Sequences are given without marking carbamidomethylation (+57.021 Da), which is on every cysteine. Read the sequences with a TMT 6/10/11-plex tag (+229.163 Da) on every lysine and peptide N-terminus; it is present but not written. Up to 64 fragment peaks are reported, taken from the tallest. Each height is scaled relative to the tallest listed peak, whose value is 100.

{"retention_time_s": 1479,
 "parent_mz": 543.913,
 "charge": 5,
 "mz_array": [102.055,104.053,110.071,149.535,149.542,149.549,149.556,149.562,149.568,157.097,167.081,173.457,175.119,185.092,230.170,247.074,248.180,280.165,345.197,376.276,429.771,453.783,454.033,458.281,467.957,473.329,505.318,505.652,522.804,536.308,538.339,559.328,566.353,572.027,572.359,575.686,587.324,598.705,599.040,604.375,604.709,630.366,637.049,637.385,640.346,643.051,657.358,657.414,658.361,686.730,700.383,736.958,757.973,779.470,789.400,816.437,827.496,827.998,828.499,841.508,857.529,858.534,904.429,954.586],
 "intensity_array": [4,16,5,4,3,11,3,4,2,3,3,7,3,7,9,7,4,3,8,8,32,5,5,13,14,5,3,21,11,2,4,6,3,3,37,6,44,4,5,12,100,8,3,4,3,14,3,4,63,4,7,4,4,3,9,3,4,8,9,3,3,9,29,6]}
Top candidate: DIEAMDPSILKGEPATGKR
Assignment confidence: 99%
Elemental formula: C110[13C]12H206N27[15N]3O36S
Theoretical neutral mass: 2714.5245 Da
Organism: Homo sapiens
Stretches of unproven order: S8-I9, G12-E13, P14-K18
Marked peaks: 175.119 = y1 | 858.534 = y6 | 429.771 = y6++ | 522.804 = y8++ | 467.957 = y9+++ | 757.973 = y10++ | 505.652 = y10+++ | 572.359 = y12+++ | 604.709 = y13+++ | 643.051 = y14+++ | 686.730 = y15+++ | 345.197 = b1 | 458.281 = b2 | 587.324 = b3 | 658.361 = b4 | 789.400 = b5 | 904.429 = b6 | 841.508 = y6-NH3 | 640.346 = b4-H2O | 559.328 = a3 | 630.366 = a4 | 157.097 = int(PS-CO) | 167.081 = int(PS-H2O) | 185.092 = int(PS) | 247.074 = int(MD) | 657.414 = int(LKGE) | 102.055 = imm(E) | 104.053 = imm(M) | 230.170 = cleaved tag

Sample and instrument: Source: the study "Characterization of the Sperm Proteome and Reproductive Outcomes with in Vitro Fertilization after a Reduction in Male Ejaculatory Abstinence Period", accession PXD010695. Species sampled: Homo sapiens. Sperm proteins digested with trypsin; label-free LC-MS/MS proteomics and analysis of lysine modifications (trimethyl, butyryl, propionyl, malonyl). The sample: material: sperm from semen; clinical group: normal. The digesting enzyme was trypsin. Instrument used: Orbitrap Fusion. Fragmentation used: HCD.